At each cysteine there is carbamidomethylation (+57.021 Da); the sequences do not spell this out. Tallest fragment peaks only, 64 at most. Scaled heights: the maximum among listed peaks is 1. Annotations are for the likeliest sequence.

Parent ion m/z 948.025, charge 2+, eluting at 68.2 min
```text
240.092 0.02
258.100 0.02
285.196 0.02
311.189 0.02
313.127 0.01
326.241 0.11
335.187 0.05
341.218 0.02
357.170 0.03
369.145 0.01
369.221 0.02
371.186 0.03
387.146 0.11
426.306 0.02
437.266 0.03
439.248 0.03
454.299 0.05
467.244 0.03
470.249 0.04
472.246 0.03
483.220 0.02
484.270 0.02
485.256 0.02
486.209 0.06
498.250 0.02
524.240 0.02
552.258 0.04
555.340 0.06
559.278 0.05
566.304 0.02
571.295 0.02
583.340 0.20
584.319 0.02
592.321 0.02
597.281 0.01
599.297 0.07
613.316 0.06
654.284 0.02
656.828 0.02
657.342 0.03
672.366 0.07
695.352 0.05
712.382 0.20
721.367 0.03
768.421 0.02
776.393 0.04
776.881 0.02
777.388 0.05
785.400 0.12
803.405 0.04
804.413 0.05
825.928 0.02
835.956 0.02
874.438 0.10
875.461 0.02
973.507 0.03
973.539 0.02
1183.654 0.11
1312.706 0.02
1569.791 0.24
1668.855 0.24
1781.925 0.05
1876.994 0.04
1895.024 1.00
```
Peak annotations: 1895.02 = p, 1569.79 = y14, 1668.86 = y15, 583.34 = b5, 712.38 = b6, 785.40 = y14 2+, 1183.65 = y11, 326.24 = b3, 387.15 = internal-QEE, 874.44 = y8, 672.37 = y6, 454.30 = b4, 335.19 = y3, 559.28 = y5, 695.35 = b6-NH3, 1781.93 = y16, 776.39 = y14-H2O 2+, 803.41 = y7, 973.51 = y9, 472.25 = y4, 721.37 = y13 2+, 437.27 = b4-NH3, 426.31 = a4, 566.30 = b5-NH3, 1312.71 = y12, 825.93 = y15-H2O 2+, 341.22 = internal-LVQ, 776.88 = y14-NH3 2+, 592.32 = y11 2+
Possible identities:
  LLVQEEPIVAMLSHSTK, probability 0.90
Chemical formula: C84H143N21O26S
Calculated mass: 1894.0234 Da
Backbone bonds with an ion: 13 of 16
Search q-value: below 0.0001
Observed mass: 1894.035 Da
Order not fixed by the main ion series: P7-I8, S15-K17

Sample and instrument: The digest was prepared with trypsin.